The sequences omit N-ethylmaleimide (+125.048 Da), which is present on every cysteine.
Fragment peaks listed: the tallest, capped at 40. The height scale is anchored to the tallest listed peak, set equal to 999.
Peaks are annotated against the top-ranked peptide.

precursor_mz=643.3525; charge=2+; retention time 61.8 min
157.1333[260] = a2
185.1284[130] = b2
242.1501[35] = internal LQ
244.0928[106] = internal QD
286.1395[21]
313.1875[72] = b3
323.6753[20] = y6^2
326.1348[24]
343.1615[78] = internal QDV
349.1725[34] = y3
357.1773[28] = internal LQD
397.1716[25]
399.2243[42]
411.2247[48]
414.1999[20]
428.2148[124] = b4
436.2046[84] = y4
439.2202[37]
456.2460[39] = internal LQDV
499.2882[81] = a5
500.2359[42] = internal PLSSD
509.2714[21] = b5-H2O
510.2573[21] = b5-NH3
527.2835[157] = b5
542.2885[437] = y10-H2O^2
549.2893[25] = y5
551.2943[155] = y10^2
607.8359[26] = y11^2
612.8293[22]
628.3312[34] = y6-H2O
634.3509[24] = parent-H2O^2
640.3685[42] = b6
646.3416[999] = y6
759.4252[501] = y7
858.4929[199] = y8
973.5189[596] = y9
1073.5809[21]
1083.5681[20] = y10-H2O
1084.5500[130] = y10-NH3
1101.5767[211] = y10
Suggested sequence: ALQDVIPLSSDK
Probability correct: 0.99
PTMs: none | Molecular formula: C56H96N14O20 | Matched intensity: 95% | Backbone bonds with an ion: 9 of 11 | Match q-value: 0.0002 | Protein match: Large ribosomal subunit protein mL44 (FGENESH: predicted gene_4.149, A0A0K3CD55) | Protein's organism: Rhodotorula toruloides | Observed mass: 1284.690 Da

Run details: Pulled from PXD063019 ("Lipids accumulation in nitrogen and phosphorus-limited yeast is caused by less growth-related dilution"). The study covers Yarrowia lipolytica and Rhodotorula toruloides. Digested with trypsin. The technique used to fragment the peptides was HCD.